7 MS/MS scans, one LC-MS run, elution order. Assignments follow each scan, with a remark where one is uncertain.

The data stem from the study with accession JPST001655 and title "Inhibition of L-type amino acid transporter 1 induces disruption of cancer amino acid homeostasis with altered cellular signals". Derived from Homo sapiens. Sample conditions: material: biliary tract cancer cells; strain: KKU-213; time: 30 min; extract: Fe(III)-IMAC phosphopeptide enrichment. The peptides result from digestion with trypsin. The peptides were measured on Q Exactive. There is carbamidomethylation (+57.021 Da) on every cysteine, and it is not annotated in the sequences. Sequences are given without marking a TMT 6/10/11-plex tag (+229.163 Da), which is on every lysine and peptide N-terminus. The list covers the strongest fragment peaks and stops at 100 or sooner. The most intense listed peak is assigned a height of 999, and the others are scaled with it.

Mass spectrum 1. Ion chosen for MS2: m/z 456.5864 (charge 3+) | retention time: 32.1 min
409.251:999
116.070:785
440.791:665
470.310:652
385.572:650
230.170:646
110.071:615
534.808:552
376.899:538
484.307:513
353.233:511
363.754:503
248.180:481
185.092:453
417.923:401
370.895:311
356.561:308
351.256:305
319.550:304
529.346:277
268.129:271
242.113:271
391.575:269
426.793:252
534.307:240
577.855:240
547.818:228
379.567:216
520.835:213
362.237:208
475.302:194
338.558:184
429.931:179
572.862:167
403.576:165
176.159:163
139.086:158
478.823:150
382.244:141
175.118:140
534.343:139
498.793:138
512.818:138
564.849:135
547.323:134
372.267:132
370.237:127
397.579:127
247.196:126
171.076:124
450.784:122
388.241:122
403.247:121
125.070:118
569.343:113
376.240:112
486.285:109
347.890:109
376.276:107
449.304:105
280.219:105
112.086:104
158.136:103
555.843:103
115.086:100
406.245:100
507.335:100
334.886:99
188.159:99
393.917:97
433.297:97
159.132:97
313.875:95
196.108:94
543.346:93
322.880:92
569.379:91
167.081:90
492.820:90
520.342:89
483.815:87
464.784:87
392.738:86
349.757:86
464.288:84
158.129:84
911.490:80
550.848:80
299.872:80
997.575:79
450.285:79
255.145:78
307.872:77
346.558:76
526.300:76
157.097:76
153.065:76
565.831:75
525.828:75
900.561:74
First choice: KRPGSTS[+79.9663]P
Probability correct: 0.90
Alternative assignments: KRPGST[+79.9663]SP (confidence 0.05)
These differ only in where the modification sits.
Protein match: WD repeat-containing protein 74 (WDR74, Q6RFH5); Taxon: Homo sapiens; Precursor neutral mass: 1366.737 Da
Assigned peaks (best match): 112.09 is immonium R-NH3 | 116.07 is y1 | 185.09 is y2-H3PO4 | 230.17 is tag ion | 363.75 is b2-NH3²⁺ | 372.27 is b2²⁺ | 440.79 is b4-NH3²⁺ | 449.30 is b4²⁺ | 483.82 is b5-H2O²⁺ | 484.31 is b5-NH3²⁺ | 492.82 is b5²⁺ | 534.34 is b6-H2O²⁺ | 543.35 is b6²⁺ | 577.86 is b7-H3PO4²⁺

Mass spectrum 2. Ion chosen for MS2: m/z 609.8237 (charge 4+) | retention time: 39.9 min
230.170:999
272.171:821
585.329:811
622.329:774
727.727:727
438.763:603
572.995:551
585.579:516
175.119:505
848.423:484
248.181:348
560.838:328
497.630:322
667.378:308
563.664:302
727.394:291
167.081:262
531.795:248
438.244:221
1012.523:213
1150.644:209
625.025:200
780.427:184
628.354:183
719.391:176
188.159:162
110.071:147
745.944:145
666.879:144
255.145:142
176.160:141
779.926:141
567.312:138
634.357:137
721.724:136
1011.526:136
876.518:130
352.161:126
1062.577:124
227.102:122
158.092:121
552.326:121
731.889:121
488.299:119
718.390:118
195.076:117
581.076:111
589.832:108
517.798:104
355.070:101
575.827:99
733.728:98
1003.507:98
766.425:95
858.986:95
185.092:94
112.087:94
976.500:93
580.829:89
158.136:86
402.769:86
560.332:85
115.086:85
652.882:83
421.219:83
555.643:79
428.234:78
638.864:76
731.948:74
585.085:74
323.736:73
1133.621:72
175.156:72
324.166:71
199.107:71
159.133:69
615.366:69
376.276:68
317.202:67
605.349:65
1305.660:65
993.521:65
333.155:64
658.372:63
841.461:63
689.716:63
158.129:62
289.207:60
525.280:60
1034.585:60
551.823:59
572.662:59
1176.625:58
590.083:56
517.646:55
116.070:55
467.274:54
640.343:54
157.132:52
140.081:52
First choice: SKSDGEAKPEPSPS[+79.9663]PR
Probability correct: 0.95
Alternative assignments: SKSDGEAKPEPS[+79.9663]PSPR (confidence 0.05)
These differ only in where the modification sits.
Protein match: DNA (cytosine-5)-methyltransferase 1 (DNMT1, P26358); Taxon: Homo sapiens; Precursor neutral mass: 2435.266 Da
Assigned peaks (best match): 112.09 is immonium R-NH3 | 158.09 is y1-NH3 | 175.12 is y1 | 230.17 is tag ion | 255.15 is y2-NH3 | 272.17 is y2 | 289.21 is a1 | 317.20 is b1 | 438.24 is y4-H3PO4 | 438.76 is b4²⁺ | 467.27 is b5²⁺ | 497.63 is b8³⁺ | 525.28 is y5-H3PO4 | 531.80 is b6²⁺ | 567.31 is b7²⁺ | 573.00 is b10³⁺ | 585.33 is p-H3PO4⁴⁺ | 585.58 is p-H3PO4⁴⁺ 13C | 605.35 is b11³⁺ | 615.37 is internal GEAK | 622.33 is y6-H3PO4 | 634.36 is b12³⁺ | 638.86 is y10-H3PO4²⁺ | 731.89 is y12-H3PO4²⁺ | 745.94 is b8²⁺ | 848.42 is y8-H3PO4 | 858.99 is b10²⁺ | 876.52 is b4 | 1034.59 is a6 | 1062.58 is b6 | 1133.62 is b7

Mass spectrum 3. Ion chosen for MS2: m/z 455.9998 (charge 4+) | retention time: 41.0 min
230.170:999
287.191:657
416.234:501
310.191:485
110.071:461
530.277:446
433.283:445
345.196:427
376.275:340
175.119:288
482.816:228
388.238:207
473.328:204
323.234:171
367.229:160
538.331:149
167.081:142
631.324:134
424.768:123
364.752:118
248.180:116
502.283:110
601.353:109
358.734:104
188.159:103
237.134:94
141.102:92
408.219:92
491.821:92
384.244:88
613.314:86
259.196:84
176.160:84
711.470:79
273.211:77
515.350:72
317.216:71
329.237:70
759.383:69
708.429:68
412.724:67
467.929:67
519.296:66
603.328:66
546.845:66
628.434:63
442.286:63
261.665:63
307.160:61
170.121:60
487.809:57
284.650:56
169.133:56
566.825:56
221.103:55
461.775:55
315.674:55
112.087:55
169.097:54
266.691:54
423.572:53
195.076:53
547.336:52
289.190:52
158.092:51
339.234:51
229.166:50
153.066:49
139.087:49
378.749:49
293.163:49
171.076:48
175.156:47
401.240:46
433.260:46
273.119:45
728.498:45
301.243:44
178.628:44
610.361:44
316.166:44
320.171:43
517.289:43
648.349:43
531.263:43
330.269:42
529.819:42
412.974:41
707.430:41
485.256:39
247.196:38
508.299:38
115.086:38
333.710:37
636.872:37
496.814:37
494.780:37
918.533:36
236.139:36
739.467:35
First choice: DANTQVHT[+79.9663]LRK
Probability correct: 0.99
Protein match: Formin-like protein 2 (FMNL2, Q96PY5); Taxon: Homo sapiens; Precursor neutral mass: 1819.970 Da
Assigned peaks: 110.07 is immonium H | 112.09 is immonium R-NH3 | 230.17 is tag ion | 266.69 is y2²⁺ | 323.23 is y3²⁺ | 345.20 is b1 | 364.75 is y4-H3PO4²⁺ | 376.28 is y1 | 388.24 is a2 | 416.23 is b2 | 433.28 is y5-H3PO4²⁺ | 482.82 is y6-H3PO4²⁺ | 502.28 is a3 | 515.35 is y2-NH3 | 530.28 is b3 | 546.85 is y7-H3PO4²⁺ | 603.33 is a4 | 613.31 is b4-H2O | 628.43 is y3-NH3 | 631.32 is b4 | 728.50 is y4-H3PO4 | 759.38 is b5

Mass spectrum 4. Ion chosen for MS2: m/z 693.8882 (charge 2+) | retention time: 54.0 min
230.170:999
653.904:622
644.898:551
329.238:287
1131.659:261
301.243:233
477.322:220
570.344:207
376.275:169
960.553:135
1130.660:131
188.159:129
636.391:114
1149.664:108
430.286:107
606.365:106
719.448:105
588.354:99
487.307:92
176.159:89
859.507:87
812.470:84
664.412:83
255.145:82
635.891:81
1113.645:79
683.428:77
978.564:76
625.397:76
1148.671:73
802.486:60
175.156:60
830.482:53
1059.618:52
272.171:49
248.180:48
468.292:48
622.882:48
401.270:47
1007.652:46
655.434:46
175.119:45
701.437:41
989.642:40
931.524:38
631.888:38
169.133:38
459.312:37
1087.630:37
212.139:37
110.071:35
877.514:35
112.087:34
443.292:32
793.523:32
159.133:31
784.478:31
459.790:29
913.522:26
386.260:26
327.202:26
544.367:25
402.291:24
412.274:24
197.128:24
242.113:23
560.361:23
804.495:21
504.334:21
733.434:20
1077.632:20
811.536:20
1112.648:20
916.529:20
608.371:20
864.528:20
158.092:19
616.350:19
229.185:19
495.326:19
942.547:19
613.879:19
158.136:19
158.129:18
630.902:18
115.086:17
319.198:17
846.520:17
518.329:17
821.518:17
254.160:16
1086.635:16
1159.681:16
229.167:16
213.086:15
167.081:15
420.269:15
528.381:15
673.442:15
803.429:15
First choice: VTGT[+79.9663]LETK
Probability correct: 0.99
Protein match: Non-selective voltage-gated ion channel VDAC2 (VDAC2, P45880); Taxon: Homo sapiens; Precursor neutral mass: 1385.762 Da
Assigned peaks: 230.17 is tag ion | 301.24 is a1 | 329.24 is b1 | 376.28 is y1 | 402.29 is a2 | 412.27 is b2-H2O | 430.29 is b2 | 459.31 is a3 | 477.32 is y2 | 487.31 is b3 | 570.34 is b4-H3PO4 | 588.35 is y3-H2O | 606.37 is y3 | 644.90 is p-H3PO4²⁺ | 683.43 is b5-H3PO4 | 701.44 is y4-H2O | 719.45 is y4 | 802.49 is y5-H3PO4 | 812.47 is b6-H3PO4 | 859.51 is y6-H3PO4 | 913.52 is b7-H3PO4 | 960.55 is y7-H3PO4

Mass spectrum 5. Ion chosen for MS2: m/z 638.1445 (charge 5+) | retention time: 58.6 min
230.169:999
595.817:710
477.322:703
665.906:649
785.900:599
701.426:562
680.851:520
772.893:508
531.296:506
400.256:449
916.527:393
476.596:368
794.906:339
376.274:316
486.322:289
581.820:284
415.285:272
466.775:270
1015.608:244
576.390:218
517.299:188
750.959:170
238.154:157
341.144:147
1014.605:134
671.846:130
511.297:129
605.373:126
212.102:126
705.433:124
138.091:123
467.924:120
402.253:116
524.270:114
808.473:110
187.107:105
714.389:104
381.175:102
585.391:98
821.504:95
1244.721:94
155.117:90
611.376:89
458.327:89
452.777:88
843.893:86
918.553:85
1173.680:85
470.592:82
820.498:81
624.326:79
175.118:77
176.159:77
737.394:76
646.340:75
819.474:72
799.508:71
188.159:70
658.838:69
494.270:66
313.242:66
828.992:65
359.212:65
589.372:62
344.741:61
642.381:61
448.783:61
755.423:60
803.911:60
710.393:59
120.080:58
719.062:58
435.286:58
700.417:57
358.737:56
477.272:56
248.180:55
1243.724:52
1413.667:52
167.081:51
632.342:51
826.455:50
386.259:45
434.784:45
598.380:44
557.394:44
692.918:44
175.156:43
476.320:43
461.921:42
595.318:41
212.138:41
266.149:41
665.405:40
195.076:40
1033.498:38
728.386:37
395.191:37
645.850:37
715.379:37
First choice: ESKEEETS[+79.9663]IDVAGKPNEVTK
Probability correct: 0.90
Alternative assignments: ESKEEET[+79.9663]SIDVAGKPNEVTK (confidence 0.10)
These differ only in where the modification sits.
Protein match: Monocarboxylate transporter 1 (SLC16A1, P53985); Taxon: Homo sapiens; Precursor neutral mass: 3185.686 Da
Assigned peaks (best match): 230.17 is tag ion | 341.14 is internal PNE | 359.21 is b1 | 376.27 is y1 | 402.25 is b3²⁺ | 466.78 is b4²⁺ | 477.32 is y2 | 486.32 is internal AGK | 531.30 is b5²⁺ | 576.39 is y3 | 585.39 is internal VAGK | 595.82 is b6²⁺ | 646.34 is b7²⁺ | 665.91 is y8²⁺ | 680.85 is b8-H3PO4²⁺ | 692.92 is y9-NH3²⁺ | 701.43 is y9²⁺ | 705.43 is y4 | 737.39 is b9-H3PO4²⁺ | 750.96 is y10²⁺ | 794.91 is b10-H3PO4²⁺ | 808.47 is y11²⁺ | 819.47 is y5 | 843.89 is b10²⁺ | 916.53 is y6

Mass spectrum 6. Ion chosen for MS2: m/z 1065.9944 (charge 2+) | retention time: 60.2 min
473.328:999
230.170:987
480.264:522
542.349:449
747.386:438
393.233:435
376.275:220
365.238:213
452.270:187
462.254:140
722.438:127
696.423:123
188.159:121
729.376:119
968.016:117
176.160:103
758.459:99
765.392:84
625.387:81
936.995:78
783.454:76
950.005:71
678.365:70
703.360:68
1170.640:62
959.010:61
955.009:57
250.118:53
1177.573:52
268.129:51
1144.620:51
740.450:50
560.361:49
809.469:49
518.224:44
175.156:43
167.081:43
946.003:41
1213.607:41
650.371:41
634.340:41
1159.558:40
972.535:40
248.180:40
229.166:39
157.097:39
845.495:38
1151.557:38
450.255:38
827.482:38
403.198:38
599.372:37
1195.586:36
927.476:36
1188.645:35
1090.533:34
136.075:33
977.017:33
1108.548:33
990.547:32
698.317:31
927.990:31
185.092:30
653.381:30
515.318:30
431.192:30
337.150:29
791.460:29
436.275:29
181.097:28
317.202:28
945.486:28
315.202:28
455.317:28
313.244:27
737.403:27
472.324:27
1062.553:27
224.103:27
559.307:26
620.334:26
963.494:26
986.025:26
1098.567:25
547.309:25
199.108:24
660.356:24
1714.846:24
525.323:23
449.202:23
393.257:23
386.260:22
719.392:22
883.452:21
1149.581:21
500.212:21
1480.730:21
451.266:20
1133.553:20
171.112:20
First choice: YSPTS[+79.9663]PTYS[+79.9663]PTSPK
Probability correct: 0.75
Alternative assignments: YSPTS[+79.9663]PTYSPTS[+79.9663]PK (confidence 0.15); YSPTS[+79.9663]PTYSPT[+79.9663]SPK (confidence 0.05)
These differ only in where the modification sits.
Protein match: DNA-directed RNA polymerase II subunit RPB1 (POLR2A, P24928); Taxon: Homo sapiens; Precursor neutral mass: 2129.974 Da
Assigned peaks (best match): 136.08 is immonium Y | 157.10 is internal SP-CO | 167.08 is internal SP-H2O | 171.11 is internal PT-CO | 181.10 is internal PT-H2O | 185.09 is internal SP | 199.11 is internal PT | 230.17 is tag ion | 365.24 is a1 | 376.28 is y1 | 393.23 is b1 | 452.27 is a2 | 455.32 is y2-H2O | 462.25 is b2-H2O | 473.33 is y2 | 480.26 is b2 | 542.35 is y3-H2O | 559.31 is b3-H2O | 560.36 is y3 | 650.37 is a4 | 660.36 is b4-H2O | 678.37 is b4 | 740.45 is y5-H2O | 747.39 is b5-H3PO4 | 758.46 is y5 | 827.48 is y6-H3PO4 | 945.49 is b7-H3PO4 | 990.55 is y7-H3PO4 | 1108.55 is b8-H3PO4 | 1188.65 is y9-H3PO4

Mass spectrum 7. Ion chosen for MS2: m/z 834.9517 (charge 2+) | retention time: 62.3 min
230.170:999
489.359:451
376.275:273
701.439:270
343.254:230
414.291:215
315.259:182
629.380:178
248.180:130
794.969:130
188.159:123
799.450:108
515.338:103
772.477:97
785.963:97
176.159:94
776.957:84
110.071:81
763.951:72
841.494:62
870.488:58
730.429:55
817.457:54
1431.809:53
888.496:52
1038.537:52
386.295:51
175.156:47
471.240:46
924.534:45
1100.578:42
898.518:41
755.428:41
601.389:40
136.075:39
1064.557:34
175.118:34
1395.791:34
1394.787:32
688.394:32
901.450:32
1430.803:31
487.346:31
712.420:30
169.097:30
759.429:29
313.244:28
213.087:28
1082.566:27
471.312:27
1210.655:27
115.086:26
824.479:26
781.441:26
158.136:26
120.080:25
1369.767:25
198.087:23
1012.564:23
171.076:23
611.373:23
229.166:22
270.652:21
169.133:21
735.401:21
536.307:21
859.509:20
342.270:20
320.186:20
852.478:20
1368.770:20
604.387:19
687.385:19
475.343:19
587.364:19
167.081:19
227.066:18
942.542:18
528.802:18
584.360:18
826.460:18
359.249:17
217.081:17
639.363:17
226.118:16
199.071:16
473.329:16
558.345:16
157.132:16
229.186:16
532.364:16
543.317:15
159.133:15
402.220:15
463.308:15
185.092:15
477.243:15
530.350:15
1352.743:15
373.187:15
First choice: LATNTS[+79.9663]APDLK
Probability correct: 0.95
Protein match: Microtubule-associated protein 4 (MAP4, P27816); Taxon: Homo sapiens; Precursor neutral mass: 1667.889 Da
Assigned peaks: 169.10 is internal AP | 185.09 is internal PD-CO | 213.09 is internal PD | 230.17 is tag ion | 315.26 is a1 | 343.25 is b1 | 359.25 is y1-NH3 | 376.28 is y1 | 386.30 is a2 | 414.29 is b2 | 487.35 is a3 | 489.36 is y2 | 515.34 is b3 | 528.80 is y8-H3PO4²⁺ | 587.36 is y3-NH3 | 601.39 is a4 | 604.39 is y3 | 611.37 is b4-H2O | 629.38 is b4 | 701.44 is y4 | 712.42 is b5-H2O | 730.43 is b5 | 772.48 is y5 | 785.96 is p-H3PO4²⁺ | 799.45 is b6-H3PO4 | 841.49 is y6-H3PO4 | 870.49 is b7-H3PO4 | 942.54 is y7-H3PO4 | 1082.57 is b9-H3PO4